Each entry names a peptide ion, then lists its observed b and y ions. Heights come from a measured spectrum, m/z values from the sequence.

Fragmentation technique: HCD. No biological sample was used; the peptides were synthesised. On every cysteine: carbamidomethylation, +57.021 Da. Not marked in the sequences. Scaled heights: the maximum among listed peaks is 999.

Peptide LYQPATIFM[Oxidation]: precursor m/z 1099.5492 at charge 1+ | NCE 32
166.053;220 "y1"
277.155;280 "b2"
313.122;999 "y2"
405.213;500 "b3"
426.206;140 "y3"
527.253;150 "y4"
573.303;70 "b5"
598.291;30 "y5"
674.351;140 "b6"
695.343;979 "y6"
787.435;60 "b7"
823.402;40 "y7"
934.503;20 "b8"

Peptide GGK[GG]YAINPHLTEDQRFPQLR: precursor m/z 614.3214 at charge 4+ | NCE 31
115.050;40 "b2"
175.119;60 "y1"
357.188;320 "b3"
472.775;999 "y7++"
513.314;30 "y4"
513.939;140 "y12+++"
520.251;70 "b4"
546.290;340 "y13+++"
584.304;130 "y14+++"
591.289;70 "b5"
621.999;110 "y15+++"
645.333;180 "y10++"
645.678;280 "y16+++"
660.383;20 "y5"
698.354;10 "b12++"
700.032;549 "y17+++"
701.875;280 "y11++"
704.373;70 "b6"
770.405;120 "y12++"
780.745;60 "y18+++"
818.416;30 "b7"
818.931;480 "y13++"
875.953;170 "y14++"
932.495;60 "y15++"
968.013;30 "y16++"
1049.545;10 "y17++"

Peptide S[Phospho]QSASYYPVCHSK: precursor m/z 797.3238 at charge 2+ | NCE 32
147.113;10 "y1"
234.145;60 "y2"
296.064;130 "b2"
371.204;160 "y3"
383.096;80 "b3"
531.234;210 "y4"
570.761;20 "y9++"
630.303;50 "y5"
649.795;20 "y11++"
727.356;999 "y6"
890.419;450 "y7"
1053.482;240 "y8"
1140.514;360 "y9"
1211.551;180 "y10"
1298.583;110 "y11"

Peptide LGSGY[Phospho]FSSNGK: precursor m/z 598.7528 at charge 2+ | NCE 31
147.113;170 "y1"
171.113;549 "b2"
204.134;240 "y2"
258.145;170 "b3"
315.166;20 "b4"
318.177;210 "y3"
405.209;340 "y4"
470.184;380 "y8++"
492.241;579 "y5"
513.700;699 "y9++"
542.211;200 "y10++"
558.196;80 "b5"
639.310;939 "y6"
882.339;450 "y7"
939.361;799 "y8"
1026.393;549 "y9"
1083.414;999 "y10"

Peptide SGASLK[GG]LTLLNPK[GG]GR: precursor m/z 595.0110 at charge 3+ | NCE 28
145.061;130 "b2"
175.119;20 "y1"
216.098;110 "b3"
232.140;50 "y2"
286.169;350 "y4++"
303.130;50 "b4"
343.191;120 "y5++"
399.733;60 "y6++"
416.214;50 "b5"
436.745;30 "b8++"
456.275;40 "y7++"
474.278;40 "y3"
493.287;70 "b9++"
506.799;30 "y8++"
549.830;40 "b10++"
563.341;30 "y9++"
571.331;999 "y4"
658.352;90 "b6"
684.410;200 "y10++"
685.374;719 "y5"
740.952;80 "y11++"
771.436;110 "b7"
776.446;30 "b13++"
784.468;140 "y12++"
798.458;330 "y6"
819.986;20 "y13++"
872.484;180 "b8"
911.542;80 "y7"
985.568;320 "b9"
1012.590;110 "y8"
1098.652;90 "b10"
1125.674;60 "y9"
1212.695;50 "b11"

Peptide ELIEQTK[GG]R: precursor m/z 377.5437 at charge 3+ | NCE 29
175.119;659 "y1"
209.132;20 "y2++"
243.134;659 "b2"
259.656;80 "y3++"
323.685;60 "y4++"
356.218;30 "b3"
417.257;360 "y2"
444.749;60 "y6++"
501.291;50 "y7++"
518.305;999 "y3"
613.319;10 "b5"
646.363;859 "y4"
775.406;679 "y5"
888.490;20 "y6"

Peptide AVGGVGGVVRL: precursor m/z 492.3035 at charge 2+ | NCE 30
132.102;30 "y1"
171.113;270 "b2"
228.134;60 "b3"
285.156;210 "b4"
288.203;30 "y2"
350.229;20 "y7++"
384.224;50 "b5"
387.271;50 "y3"
407.251;10 "y9++"
456.785;20 "y10++"
486.340;30 "y4"
543.361;110 "y5"
600.383;739 "y6"
699.451;110 "y7"
756.473;130 "y8"
813.494;999 "y9"

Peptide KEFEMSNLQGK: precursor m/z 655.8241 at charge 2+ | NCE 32
147.113;235 "y1"
204.134;843 "y2"
258.145;255 "b2"
332.193;431 "y3"
405.213;157 "b3"
445.277;196 "y4"
490.231;20 "b8++"
534.256;137 "b4"
559.320;176 "y5"
646.352;510 "y6"
665.296;157 "b5"
752.328;78 "b6"
777.392;529 "y7"
866.371;274 "b7"
906.435;411 "y8"
979.455;255 "b8"
1053.503;999 "y9"
1107.514;157 "b9"
1164.535;118 "b10"
1182.546;549 "y10"

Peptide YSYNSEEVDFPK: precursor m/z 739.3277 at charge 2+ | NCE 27
147.113;70 "y1"
244.166;749 "y2"
251.103;799 "b2"
391.234;450 "y3"
414.166;70 "b3"
475.727;10 "y8++"
506.261;340 "y4"
528.209;150 "b4"
532.748;40 "y9++"
605.329;200 "y5"
614.280;310 "y10++"
615.241;60 "b5"
657.796;40 "y11++"
734.372;420 "y6"
744.284;20 "b6"
863.415;440 "y7"
873.326;30 "b7"
950.447;999 "y8"
972.395;20 "b8"
1064.490;979 "y9"
1087.422;60 "b9"
1227.553;669 "y10"
1234.490;30 "b10"
1314.585;360 "y11"